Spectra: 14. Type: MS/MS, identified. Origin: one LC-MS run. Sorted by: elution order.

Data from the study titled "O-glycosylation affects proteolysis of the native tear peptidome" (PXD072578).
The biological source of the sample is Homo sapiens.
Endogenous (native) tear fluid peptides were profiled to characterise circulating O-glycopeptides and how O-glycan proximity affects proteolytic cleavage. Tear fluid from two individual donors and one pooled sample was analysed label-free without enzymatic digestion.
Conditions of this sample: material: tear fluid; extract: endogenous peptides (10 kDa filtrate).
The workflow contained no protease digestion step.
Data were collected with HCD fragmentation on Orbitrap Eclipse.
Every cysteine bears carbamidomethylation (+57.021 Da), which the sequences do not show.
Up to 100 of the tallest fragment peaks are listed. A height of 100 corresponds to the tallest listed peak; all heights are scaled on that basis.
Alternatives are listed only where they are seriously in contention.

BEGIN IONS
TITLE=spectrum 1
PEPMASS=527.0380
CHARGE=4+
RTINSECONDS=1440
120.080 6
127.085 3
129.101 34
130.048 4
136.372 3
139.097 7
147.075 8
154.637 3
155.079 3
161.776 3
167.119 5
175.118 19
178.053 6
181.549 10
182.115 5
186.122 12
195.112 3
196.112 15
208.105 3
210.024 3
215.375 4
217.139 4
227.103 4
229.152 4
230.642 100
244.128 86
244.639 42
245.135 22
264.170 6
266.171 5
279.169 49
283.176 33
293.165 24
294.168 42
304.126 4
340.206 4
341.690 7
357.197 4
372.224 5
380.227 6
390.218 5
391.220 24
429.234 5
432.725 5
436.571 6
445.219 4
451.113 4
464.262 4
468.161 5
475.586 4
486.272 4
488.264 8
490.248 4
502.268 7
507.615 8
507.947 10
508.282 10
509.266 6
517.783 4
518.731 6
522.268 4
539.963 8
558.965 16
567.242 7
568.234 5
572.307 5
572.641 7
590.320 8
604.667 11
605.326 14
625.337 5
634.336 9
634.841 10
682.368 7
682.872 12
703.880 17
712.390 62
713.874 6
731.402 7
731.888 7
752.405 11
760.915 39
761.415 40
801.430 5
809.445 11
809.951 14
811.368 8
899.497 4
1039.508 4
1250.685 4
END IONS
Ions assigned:
mz,ion
712.390,y11++
244.639,b4++
294.168,b2+
761.415,b7-H2O+
760.915,y12++
293.165,b5++
391.220,b3+
175.118,y1+
703.880,y11-NH3++
196.112,b3++
809.951,y13++ isotope
809.445,y13++
604.667,y15+++
752.405,y12-NH3++
508.282,y12+++ 2nd isotope
507.947,y12+++ isotope
507.615,y12+++
539.963,y13+++
488.264,b4+
590.320,y9++
341.690,b6++
572.641,y14+++ isotope
682.368,b6+
120.080,immonium F
266.171,a2+
572.307,y14+++
390.218,b7++
486.272,int PPPPP
475.586,b12+++
517.783,y8-NH3++
Peptide call: RHPPPPPFQNQQRPPRR [99%]
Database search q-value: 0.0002

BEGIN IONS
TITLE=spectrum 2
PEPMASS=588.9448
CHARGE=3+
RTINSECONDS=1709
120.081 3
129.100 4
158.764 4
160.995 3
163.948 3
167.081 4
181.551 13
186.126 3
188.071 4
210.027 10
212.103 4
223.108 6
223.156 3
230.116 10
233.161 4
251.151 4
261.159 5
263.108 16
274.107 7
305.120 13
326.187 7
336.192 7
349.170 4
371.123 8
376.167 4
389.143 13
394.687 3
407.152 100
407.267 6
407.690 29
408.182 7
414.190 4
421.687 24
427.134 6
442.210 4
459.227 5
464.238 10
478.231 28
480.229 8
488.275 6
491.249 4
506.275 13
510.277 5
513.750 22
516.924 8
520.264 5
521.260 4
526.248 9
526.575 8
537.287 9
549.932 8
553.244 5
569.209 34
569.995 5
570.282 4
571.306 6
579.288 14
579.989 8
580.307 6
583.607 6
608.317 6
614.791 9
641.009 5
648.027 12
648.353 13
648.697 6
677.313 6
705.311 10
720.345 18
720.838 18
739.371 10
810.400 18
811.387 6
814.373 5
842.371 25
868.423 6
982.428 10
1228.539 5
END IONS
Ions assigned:
mz,ion
478.231,b8++
842.371,b7+
421.687,b7++
513.750,b9++
810.400,y8+
720.345,b13++
705.311,b6+
739.371,y7+
537.287,y5+
614.791,b11++
326.187,y3+
677.313,a6+
608.317,y6+
814.373,a7+
520.264,y5-NH3+
212.103,y4-NH3++
349.170,int PNH
Peptide call: TEARSCHLAMAPNHAV [90%]
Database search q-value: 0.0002

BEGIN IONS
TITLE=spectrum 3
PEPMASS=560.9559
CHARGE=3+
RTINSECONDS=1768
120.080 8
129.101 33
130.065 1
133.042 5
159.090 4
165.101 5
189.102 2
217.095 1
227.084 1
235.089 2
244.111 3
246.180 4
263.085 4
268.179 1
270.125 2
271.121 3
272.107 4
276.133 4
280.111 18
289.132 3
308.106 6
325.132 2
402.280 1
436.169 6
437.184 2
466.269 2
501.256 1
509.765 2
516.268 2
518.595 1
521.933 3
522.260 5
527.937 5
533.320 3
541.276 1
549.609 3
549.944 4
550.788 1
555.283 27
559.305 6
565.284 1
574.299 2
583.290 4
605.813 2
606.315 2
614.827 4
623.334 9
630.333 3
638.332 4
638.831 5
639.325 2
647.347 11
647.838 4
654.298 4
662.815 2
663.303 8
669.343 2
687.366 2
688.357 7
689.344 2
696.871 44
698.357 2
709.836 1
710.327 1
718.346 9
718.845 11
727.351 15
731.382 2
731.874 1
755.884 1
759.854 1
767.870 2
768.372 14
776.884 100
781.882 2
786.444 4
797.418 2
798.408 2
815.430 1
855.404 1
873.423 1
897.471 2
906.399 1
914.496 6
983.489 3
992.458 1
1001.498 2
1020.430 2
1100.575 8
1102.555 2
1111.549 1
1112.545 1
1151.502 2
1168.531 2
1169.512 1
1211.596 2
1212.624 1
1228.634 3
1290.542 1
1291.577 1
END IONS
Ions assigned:
mz,ion
776.884,y11++
696.871,y10++
555.283,p-NH3+++
280.111,int CF-CO
768.372,y11-NH3++
718.845,b10++ isotope
718.346,b10++
623.334,y9++
1100.575,y8-NH3+
120.080,immonium F
688.357,y10-NH3++
308.106,int CF
559.305,y8++
914.496,y7-NH3+
133.042,immonium C(cam)
272.107,b2-NH3+
159.090,immonium W
786.444,y6-NH3+
246.180,y2+
276.133,int FQ
614.827,y9-NH3++
289.132,b2+
1228.634,y9-NH3+
271.121,b2-H2O+
533.320,y4+
630.333,y5-NH3+
466.269,y7++
709.836,b10-NH3++
550.788,y8-NH3++
402.280,y3+
Peptide call: KCFQWQRNMRKV [99%]
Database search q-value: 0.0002

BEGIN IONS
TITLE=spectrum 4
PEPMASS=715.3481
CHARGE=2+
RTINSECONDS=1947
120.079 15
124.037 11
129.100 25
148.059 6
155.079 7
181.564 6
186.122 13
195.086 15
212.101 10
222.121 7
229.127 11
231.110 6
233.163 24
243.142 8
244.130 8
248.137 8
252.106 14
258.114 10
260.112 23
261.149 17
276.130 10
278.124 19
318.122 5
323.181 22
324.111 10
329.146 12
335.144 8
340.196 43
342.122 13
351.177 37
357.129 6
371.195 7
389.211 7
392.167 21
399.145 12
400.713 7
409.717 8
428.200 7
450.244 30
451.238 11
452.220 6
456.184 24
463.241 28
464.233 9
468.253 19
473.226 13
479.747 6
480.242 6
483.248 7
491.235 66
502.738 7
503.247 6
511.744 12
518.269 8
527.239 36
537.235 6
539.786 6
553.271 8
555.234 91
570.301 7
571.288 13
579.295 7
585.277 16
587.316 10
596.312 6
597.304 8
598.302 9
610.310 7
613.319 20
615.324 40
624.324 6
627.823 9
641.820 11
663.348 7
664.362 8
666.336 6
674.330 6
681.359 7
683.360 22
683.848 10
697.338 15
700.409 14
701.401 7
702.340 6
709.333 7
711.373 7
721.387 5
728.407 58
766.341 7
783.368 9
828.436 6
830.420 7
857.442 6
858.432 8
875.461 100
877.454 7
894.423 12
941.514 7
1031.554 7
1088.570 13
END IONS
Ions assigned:
mz,ion
875.461,y8+
555.234,b6+
491.235,b6-CH4SO+
340.196,int PGGK
615.324,int PGGKQF
351.177,int HGGV
527.239,a6+
392.167,b5-CH4SO+
613.319,y12++
278.124,b3-CH4SO+
468.253,int PGGKQ
585.277,b12++
120.079,immonium F
1088.570,y11+
342.122,b3+
399.145,b4+
511.744,b11++
894.423,b10+
641.820,b13++
212.101,int PGG
324.111,b3-H2O+
335.144,b4-CH4SO+
664.362,y5+
858.432,y8-NH3+
502.738,b11-H2O++
830.420,b10-CH4SO+
1031.554,y10+
857.442,y8-H2O+
148.059,y1+
721.387,y6+
Peptide call: GM(ox)HGGVPGGKQFIE [99%]
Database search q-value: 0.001

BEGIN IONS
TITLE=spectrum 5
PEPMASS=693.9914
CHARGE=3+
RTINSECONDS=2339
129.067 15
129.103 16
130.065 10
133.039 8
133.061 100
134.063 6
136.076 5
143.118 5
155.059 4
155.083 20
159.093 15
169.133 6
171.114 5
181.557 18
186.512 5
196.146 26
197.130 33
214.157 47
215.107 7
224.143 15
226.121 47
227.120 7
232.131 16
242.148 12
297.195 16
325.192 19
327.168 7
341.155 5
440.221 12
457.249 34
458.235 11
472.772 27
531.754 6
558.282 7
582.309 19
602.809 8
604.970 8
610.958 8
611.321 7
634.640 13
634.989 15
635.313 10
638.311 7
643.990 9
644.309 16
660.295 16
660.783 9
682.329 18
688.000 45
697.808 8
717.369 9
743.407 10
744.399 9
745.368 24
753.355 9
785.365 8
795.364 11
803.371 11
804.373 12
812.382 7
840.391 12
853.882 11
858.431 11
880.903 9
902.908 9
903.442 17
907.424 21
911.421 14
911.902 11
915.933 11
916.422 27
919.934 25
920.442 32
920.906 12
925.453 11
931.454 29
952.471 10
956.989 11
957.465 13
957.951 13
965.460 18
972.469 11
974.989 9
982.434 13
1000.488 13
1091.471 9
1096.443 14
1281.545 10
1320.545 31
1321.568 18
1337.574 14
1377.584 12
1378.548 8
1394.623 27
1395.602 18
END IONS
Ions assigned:
mz,ion
133.061,y1+
214.157,a2+
226.121,int PGA
688.000,p-H2O+++
457.249,y5+
920.442,y16++ isotope
1320.545,b10-NH3+
931.454,b7-NH3+
916.422,b16-NH3++
919.934,y16++
745.368,b6-NH3+
155.083,int PG
582.309,b5-NH3+
965.460,b17-H2O++
232.131,y2+
660.295,b10-H2O++
129.067,int GA
224.143,b2-H2O+
159.093,immonium W
1337.574,b10+
1377.584,b11-NH3+
440.221,y5-NH3+
242.148,b2+
853.882,y15-H2O++
915.933,b16-H2O++
858.431,y9+
803.371,b13-H2O++
972.469,y10+
743.407,y8+
1091.471,b8-NH3+
660.783,b10-NH3++
880.903,b15-NH3++
697.808,b11++
812.382,b13++
558.282,y6+
327.168,int TPGA
134.063,y1+ isotope
143.118,int AV-CO
136.076,immonium Y
171.114,int AV
Peptide call: QINSRYWCNDGKTPGAVN [99%]
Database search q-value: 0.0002

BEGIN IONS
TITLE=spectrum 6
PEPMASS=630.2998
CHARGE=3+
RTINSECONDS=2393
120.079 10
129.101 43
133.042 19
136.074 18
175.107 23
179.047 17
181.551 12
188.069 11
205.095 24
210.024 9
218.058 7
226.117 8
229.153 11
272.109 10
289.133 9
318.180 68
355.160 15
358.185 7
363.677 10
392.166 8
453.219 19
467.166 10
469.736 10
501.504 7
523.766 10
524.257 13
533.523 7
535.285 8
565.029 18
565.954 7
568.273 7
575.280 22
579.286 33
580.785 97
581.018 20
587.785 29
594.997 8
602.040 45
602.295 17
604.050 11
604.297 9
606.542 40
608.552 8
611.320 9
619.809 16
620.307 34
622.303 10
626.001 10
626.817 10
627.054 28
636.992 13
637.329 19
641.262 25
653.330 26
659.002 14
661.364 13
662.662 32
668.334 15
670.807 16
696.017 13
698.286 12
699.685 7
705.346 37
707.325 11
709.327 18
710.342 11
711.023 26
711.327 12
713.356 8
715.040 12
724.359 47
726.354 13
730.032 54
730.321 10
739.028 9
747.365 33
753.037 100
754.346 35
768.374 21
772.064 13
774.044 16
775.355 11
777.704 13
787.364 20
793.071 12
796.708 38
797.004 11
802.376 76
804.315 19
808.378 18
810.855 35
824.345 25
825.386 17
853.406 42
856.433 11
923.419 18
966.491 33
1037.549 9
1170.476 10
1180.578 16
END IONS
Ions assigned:
mz,ion
853.406,b7+
754.346,b6+
966.491,b8+
641.262,b5+
824.345,y6+
133.042,immonium C(cam)
923.419,y7+
179.047,y1+
1180.578,b10+
355.160,y5++
467.166,y3+
289.133,y2-H2O+
568.273,y9++
Peptide call: (pyro)-QEDERIVLVDNKCKC [90%]
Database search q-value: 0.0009

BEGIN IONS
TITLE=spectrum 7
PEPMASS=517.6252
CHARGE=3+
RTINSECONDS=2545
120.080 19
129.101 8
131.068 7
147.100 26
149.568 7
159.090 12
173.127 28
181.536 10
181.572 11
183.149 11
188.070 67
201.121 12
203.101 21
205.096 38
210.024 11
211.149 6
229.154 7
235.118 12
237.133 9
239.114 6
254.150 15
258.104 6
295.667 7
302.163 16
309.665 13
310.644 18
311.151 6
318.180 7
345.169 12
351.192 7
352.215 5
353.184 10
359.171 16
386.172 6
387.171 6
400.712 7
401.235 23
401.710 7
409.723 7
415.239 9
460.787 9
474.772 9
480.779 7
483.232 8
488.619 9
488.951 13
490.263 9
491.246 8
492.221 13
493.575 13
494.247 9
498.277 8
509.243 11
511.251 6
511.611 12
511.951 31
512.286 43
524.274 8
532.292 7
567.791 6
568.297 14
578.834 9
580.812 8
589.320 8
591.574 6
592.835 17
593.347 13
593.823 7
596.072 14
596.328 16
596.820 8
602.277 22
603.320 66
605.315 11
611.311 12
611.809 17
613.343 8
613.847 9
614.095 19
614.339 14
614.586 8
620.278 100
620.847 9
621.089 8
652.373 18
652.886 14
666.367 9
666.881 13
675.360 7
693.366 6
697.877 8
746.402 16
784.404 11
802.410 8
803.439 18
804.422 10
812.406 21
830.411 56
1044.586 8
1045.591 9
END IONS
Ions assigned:
mz,ion
603.320,y5+
512.286,p-NH3+++ isotope
511.951,p-NH3+++
203.101,y2+
120.080,immonium F
803.439,y7+
592.835,b10-NH3++
302.163,y5++
254.150,b4++
309.665,b5-NH3++
511.611,p-H2O+++
474.772,b8++
666.367,b11-NH3++
490.263,b4-NH3+
1045.591,b9+
498.277,int PRFP
697.877,y12++
1044.586,y9+
318.180,b5++
409.723,b7-NH3++
351.192,b3+
Peptide call: RGHRQLSLPRFPS [99%]
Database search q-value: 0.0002

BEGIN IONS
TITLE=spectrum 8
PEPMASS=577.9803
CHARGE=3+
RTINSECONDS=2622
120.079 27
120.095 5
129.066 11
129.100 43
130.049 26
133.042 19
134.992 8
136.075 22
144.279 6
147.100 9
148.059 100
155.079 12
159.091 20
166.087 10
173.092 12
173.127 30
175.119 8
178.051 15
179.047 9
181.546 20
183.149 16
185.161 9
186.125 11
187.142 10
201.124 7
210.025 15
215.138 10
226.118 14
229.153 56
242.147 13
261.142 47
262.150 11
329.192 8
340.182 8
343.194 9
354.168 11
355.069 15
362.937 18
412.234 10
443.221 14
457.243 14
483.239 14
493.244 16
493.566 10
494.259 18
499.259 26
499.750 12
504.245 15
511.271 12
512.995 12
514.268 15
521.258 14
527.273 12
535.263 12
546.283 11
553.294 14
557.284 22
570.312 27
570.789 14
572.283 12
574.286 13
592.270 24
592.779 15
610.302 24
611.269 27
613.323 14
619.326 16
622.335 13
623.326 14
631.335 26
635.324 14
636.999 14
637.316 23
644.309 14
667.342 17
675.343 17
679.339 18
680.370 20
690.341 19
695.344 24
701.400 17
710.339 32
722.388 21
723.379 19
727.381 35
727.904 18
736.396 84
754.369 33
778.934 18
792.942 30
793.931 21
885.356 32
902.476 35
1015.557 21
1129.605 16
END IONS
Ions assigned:
mz,ion
148.059,y1+
736.396,b14++
261.142,y2+
727.381,b14-H2O++
792.942,b15++
570.312,b6+
631.335,b12++
130.049,y1-H2O+
793.931,y14-NH3++
133.042,immonium C(cam)
553.294,b6-NH3+
457.243,b5+
622.335,b12-H2O++
242.147,b3+
129.066,b2+
343.194,b4+
Peptide call: AGITNLKKCSTSPLLE [90%]
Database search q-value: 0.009

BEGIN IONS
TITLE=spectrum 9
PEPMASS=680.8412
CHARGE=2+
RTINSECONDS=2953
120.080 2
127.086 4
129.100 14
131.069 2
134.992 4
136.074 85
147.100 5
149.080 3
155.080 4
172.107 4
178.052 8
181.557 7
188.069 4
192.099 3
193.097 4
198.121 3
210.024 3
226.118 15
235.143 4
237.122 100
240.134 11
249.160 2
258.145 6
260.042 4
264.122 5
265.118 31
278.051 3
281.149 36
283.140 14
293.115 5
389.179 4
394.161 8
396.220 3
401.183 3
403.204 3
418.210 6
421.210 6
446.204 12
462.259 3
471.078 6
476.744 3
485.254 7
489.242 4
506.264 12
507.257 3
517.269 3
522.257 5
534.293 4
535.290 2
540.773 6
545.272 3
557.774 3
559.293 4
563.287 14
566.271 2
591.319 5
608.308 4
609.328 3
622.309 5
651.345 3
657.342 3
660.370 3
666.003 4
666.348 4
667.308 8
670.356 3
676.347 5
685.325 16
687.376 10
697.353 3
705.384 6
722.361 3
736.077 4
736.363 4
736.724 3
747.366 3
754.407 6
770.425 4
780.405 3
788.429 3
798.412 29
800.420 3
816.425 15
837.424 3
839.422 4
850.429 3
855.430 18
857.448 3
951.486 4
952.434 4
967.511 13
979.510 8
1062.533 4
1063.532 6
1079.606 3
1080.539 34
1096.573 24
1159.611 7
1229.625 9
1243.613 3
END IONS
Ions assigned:
mz,ion
237.122,a2+
136.074,immonium Y
281.149,y2+
1080.539,b9+
265.118,b2+
798.412,b6+
1096.573,y9+
855.430,b7+
685.325,b5+
226.118,int PQ
563.287,y5+
283.140,int GPQ
967.511,y8+
446.204,int GPQY
506.264,y4+
240.134,int EK-H2O
394.161,b3+
667.308,b5-H2O+
540.773,b9++
421.210,int YEK
258.145,int EK
522.257,b4+
293.115,int YE
622.309,b10++
127.086,int GP-CO
155.080,int GP
839.422,y7+
1062.533,b9-H2O+
489.242,y4-NH3+
534.293,int EKYL
476.744,b8++
837.424,b7-H2O+
780.405,b6-H2O+
1243.613,b10+
Peptide call: TYEKYLGPQYV [99%]
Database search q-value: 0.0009

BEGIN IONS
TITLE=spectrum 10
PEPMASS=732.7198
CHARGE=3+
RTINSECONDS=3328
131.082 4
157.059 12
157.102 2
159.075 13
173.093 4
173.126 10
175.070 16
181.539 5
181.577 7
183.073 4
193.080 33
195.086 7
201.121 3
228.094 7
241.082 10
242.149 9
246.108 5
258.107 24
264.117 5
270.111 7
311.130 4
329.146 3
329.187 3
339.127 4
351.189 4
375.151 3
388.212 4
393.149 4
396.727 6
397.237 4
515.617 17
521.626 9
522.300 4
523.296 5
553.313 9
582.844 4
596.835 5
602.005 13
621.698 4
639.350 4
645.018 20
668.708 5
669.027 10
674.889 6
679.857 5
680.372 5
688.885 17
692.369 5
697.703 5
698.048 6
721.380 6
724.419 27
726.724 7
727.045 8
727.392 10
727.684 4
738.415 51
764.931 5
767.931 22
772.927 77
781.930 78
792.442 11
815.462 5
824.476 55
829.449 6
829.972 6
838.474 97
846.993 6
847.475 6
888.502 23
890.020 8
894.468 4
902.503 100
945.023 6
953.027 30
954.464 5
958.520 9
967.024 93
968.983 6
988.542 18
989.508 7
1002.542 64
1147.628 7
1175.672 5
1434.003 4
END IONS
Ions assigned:
mz,ion
902.503,b16++
838.474,b15++
967.024,b17++
781.930,b14++
772.927,b14-H2O++
1002.542,b18++
738.415,b13++
193.080,y2+
258.107,int QE
688.885,b12++
175.070,y2-H2O+
159.075,int AS
792.442,b7+
242.149,int QL
727.045,p-NH3+++
195.086,b2+
726.724,p-H2O+++
396.727,b7++
680.372,b12-NH3++
264.117,y3+
246.108,y3-H2O+
596.835,b10++
351.189,b3+
388.212,b7-NH3++
131.082,int AS-CO
201.121,int LS
375.151,y4-H2O+
329.146,int QEA
Peptide call: GHRQLSLPRFPSVSLQEASS [99%]
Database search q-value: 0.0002

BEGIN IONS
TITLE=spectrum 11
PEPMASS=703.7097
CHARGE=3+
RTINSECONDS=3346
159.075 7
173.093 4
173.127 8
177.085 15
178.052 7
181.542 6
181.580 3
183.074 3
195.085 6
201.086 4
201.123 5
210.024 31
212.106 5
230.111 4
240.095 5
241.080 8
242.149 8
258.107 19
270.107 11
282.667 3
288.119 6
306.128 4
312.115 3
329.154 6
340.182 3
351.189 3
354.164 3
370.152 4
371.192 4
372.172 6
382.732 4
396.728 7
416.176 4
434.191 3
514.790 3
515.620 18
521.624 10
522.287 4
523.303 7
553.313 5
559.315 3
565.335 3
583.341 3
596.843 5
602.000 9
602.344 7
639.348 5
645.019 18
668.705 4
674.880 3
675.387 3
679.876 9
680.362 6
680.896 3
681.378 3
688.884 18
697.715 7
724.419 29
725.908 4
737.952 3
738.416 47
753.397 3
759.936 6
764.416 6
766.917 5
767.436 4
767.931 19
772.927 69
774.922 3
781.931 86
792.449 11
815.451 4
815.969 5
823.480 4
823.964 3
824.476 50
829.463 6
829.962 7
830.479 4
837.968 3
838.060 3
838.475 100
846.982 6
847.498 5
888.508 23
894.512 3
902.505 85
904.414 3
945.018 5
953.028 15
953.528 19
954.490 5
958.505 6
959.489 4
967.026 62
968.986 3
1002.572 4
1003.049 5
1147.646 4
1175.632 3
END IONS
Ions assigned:
mz,ion
838.475,b15++
781.931,b14++
902.505,b16++
772.927,b14-H2O++
967.026,b17++
738.416,b13++
258.107,int QE
688.884,b12++
177.085,y2+
792.449,b7+
679.876,b12-H2O++
242.149,int QL
173.127,int LS-CO
396.728,b7++
523.303,b9++
159.075,y2-H2O+
697.715,p-H2O+++
829.962,b15-NH3++
288.119,y3-H2O+
680.362,b12-NH3++
958.505,b17-NH3++
829.463,b15-H2O++
195.085,b2+
596.843,b10++
201.123,int LS
416.176,y4-H2O+
306.128,y3+
173.093,int EA-CO
371.192,int LQE
201.086,int EA
351.189,b3+
1175.632,b10-NH3+
514.790,b9-NH3++
340.182,b6++
434.191,y4+
Peptide call: GHRQLSLPRFPSVSLQEAS [99%]
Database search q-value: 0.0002

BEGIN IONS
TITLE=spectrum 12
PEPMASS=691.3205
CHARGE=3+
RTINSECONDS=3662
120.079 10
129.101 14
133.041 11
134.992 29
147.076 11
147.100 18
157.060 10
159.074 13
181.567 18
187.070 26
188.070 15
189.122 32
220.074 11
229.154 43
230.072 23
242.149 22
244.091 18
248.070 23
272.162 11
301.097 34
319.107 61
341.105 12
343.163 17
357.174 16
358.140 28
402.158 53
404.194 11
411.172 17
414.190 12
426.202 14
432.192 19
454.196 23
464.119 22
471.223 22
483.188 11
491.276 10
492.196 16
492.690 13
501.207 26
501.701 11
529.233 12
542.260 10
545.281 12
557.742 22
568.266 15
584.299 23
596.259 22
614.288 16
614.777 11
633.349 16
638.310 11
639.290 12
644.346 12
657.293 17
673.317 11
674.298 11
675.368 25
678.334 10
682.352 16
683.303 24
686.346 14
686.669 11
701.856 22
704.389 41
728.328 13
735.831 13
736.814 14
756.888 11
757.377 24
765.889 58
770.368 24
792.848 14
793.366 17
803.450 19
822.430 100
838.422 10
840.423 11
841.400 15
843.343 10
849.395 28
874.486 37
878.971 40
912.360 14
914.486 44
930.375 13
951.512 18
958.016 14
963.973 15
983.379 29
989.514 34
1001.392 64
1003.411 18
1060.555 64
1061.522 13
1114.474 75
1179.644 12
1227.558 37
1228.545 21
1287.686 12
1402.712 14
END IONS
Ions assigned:
mz,ion
1114.474,b10+
1001.392,b9+
319.107,int CSA
1227.558,b11+
301.097,int CSA-H2O
189.122,y2+
983.379,b9-H2O+
849.395,b15++
501.207,b9++
683.303,b6+
584.299,y6-H2O+
596.259,b5+
557.742,b10++
471.223,int LQDN
432.192,int CSAL
343.163,int DNI
492.196,b9-H2O++
614.288,b11++
357.174,y4-H2O+
568.266,a5+
792.848,b14++
912.360,b8-H2O+
492.690,b9-NH3++
735.831,b13++
133.041,immonium C(cam)
272.162,int SAL
Peptide call: NACHLSCSALLQDNIADAV [99%]
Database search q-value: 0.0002

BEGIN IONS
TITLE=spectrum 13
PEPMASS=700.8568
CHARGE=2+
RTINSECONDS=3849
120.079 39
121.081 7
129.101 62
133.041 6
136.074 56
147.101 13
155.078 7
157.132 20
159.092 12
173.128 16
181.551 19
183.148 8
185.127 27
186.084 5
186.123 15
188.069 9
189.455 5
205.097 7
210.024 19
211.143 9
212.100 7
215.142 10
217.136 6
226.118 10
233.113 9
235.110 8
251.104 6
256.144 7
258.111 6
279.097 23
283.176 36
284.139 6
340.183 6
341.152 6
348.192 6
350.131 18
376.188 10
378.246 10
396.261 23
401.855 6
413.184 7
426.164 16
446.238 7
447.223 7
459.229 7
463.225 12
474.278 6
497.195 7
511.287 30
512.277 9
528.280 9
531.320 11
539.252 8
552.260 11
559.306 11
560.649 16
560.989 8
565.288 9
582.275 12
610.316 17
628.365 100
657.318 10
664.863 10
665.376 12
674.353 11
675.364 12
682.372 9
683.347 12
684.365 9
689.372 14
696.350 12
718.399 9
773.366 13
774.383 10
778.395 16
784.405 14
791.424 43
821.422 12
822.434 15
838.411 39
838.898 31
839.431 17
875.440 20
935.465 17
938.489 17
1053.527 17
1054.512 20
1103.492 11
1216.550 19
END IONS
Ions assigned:
mz,ion
628.365,y6+
136.074,immonium Y
791.424,y7+
120.079,immonium F
283.176,int PGK
511.287,int PGKID
185.127,b2+
396.261,int PGKI
157.132,a2+
938.489,y8+
1053.527,y9+
426.164,int YDF
773.366,b6+
463.225,b4+
531.320,y5+
233.113,y2+
446.238,int YPGK
348.192,b3+
Peptide call: LAYDFYPGKIDV [99%]
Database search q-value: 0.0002

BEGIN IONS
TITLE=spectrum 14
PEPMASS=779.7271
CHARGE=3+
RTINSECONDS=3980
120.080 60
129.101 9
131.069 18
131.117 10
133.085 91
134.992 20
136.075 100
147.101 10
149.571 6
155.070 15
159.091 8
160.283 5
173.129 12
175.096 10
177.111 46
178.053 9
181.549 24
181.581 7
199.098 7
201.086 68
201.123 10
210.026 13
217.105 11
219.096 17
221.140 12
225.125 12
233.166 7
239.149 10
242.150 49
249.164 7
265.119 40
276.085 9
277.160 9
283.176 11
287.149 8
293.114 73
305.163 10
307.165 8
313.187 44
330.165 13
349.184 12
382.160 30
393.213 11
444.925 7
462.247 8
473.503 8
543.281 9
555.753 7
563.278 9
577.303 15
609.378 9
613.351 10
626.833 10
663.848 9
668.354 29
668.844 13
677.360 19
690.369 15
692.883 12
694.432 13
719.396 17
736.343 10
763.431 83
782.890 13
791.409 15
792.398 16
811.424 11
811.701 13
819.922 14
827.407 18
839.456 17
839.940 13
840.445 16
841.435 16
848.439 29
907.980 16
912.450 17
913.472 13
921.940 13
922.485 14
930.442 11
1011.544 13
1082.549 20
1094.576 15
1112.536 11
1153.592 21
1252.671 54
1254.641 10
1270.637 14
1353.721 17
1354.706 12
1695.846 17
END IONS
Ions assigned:
mz,ion
136.075,immonium Y
293.114,int YE
201.086,y2-H2O+
120.080,immonium F
1252.671,b12+
242.150,b2+
313.187,b3+
265.119,int YE-CO
382.160,y3+
668.354,b13-H2O++
848.439,b17++
1153.592,b11+
1082.549,b10+
677.360,b13++
219.096,y2+
1353.721,b13+
1695.846,b17+
577.303,b11++
791.409,b15++
819.922,b16++
668.844,b13-NH3++
913.472,b18-NH3++
330.165,int TLD
782.890,b15-NH3++
225.125,b2-NH3+
173.129,int VT-CO
1112.536,y21++
811.424,b16-NH3++
626.833,b12++
201.123,int VT
Peptide call: IQAIAENRADAVTLDGGFIYEA [99%]
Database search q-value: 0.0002